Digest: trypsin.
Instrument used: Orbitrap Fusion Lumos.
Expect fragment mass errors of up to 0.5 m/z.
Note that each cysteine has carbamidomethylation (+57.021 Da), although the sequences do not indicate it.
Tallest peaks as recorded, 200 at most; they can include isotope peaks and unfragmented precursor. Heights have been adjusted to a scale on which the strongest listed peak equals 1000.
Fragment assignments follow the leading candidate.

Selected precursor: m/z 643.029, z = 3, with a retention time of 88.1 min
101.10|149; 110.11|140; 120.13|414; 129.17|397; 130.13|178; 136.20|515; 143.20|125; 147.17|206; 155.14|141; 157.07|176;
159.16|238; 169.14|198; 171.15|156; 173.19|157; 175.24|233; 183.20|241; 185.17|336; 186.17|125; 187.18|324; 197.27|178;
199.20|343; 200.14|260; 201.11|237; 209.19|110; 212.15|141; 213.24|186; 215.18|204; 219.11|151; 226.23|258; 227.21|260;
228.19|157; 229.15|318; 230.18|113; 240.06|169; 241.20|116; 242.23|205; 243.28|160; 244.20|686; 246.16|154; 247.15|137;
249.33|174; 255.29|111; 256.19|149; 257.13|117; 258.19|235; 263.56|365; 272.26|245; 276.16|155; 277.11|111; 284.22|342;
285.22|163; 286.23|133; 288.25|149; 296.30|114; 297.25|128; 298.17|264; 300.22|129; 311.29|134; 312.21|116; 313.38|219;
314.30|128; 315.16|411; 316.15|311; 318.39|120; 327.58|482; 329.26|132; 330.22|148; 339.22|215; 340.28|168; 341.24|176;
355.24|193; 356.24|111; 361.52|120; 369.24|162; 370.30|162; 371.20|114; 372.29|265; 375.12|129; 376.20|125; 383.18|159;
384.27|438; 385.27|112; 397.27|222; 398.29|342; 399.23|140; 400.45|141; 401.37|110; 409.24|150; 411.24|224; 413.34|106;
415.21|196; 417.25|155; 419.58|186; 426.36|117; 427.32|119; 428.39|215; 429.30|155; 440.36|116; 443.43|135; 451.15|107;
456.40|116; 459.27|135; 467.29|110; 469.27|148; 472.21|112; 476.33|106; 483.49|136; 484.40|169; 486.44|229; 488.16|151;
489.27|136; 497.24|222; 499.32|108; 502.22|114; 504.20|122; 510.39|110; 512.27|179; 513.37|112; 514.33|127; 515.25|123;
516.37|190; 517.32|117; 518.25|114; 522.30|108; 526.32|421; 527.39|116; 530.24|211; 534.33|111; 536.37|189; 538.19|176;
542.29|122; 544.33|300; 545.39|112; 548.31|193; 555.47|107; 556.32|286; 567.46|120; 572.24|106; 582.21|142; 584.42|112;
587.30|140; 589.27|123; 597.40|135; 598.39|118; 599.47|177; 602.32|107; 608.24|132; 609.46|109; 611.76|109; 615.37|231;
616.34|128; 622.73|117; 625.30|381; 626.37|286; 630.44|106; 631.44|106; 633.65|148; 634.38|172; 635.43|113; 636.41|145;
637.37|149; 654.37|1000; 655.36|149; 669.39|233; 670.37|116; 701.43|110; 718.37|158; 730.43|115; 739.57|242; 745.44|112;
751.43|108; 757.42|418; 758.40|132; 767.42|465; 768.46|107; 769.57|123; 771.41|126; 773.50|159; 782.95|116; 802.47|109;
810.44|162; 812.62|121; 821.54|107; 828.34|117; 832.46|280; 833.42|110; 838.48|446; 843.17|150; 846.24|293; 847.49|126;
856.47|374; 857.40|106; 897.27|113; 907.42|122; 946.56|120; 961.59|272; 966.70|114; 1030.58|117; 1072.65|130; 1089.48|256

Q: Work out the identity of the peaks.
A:
y1 +K: 147.17
y2 +P: 244.20
y3 +A: 315.16
y4 +L: 428.39
y5 +Q: 556.32
y6 +L: 669.39
y7 +Y: 832.46
y8 +E: 961.59
y12 2+: 701.43
b4: 398.29
b5 +Q: 526.32
b6 +Q: 654.37
b7 +L: 767.42
b7 2+: 384.27
b8 +A: 838.48
b10 2+ +QE: 548.31
a1 or y1-H2O: 129.17
Y immonium: 136.20
b5 iso1: 527.39
b6 iso1: 655.36
y6 iso1: 670.37
b7 iso1: 768.46
y7 iso1: 833.42

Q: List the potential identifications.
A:
#1 RGALQQLAQEYLQLAPK (99%)

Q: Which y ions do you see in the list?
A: y1, y2, y3, y4, y5, y6, y7, y8 and y12.

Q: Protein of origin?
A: Putative virion structural protein 23 (SPN3US_0245, G5DEY8), residues 237 to 253.